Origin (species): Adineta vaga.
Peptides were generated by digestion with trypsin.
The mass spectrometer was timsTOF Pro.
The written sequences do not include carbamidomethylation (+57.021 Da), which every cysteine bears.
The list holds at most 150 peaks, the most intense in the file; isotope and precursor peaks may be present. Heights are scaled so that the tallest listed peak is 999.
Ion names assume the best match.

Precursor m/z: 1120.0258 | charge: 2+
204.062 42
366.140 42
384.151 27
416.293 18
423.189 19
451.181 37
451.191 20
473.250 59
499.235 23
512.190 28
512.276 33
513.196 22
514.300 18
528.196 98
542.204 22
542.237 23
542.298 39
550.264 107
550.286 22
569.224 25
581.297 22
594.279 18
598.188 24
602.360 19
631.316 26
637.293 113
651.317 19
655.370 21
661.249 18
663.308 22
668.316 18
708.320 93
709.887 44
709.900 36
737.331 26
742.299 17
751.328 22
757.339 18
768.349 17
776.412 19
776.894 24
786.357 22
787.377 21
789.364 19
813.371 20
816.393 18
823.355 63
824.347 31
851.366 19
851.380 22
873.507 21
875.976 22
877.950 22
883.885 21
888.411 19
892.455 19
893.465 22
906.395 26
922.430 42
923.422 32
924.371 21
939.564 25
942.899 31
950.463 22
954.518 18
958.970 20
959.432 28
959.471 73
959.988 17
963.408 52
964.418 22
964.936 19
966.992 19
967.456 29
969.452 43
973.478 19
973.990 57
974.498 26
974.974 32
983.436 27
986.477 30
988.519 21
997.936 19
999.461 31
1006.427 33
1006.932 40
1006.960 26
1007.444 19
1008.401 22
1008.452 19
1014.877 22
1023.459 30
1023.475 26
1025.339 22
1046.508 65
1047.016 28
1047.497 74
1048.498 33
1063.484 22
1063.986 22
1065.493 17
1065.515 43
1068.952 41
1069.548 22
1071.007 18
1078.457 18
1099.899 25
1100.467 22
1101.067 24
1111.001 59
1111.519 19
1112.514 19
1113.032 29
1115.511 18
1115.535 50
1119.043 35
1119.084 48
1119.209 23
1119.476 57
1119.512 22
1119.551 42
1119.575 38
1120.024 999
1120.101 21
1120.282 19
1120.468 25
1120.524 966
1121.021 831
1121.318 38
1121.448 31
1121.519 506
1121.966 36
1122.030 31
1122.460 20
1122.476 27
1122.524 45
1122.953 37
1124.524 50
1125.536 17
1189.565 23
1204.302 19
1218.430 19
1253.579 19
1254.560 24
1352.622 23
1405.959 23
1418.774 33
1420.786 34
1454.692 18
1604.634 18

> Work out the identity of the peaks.
550.264: y6
637.293: y7 +S
708.320: y8 +A
823.355: y9 +D
922.430: y10 +V
1023.475: y11 +T
1124.524: y12 +T
1253.579: y13 +E
1352.622: y14 +V
906.395: y18^2
963.408: y20^2 +GG
1063.484: y22^2 +LS
542.298: b6
786.357: b8 +ED
986.477: b10 +TV
1115.535: b11 +E
1006.427: y11-NH3
668.316: y14-NH3^2
997.936: y21-H2O^2
768.349: b8-H2O
969.452: b10-NH3
514.300: a6
1111.001: prec-H2O^2
1111.519: prec-NH3^2
1120.024: prec^2
1063.986: y22^2+i
1125.536: y12+i

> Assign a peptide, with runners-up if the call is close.
ILSGGNEDTVETTVDASSSGGSR [99%]

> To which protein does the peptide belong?
cGMP-dependent protein kinase interacting domain-containing protein (EDS130_LOCUS29803, A0A815CMF2, Adineta ricciae), residues 1016 to 1038 (other genes whose proteins hold it: 1).

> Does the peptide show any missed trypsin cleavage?
Count: 0.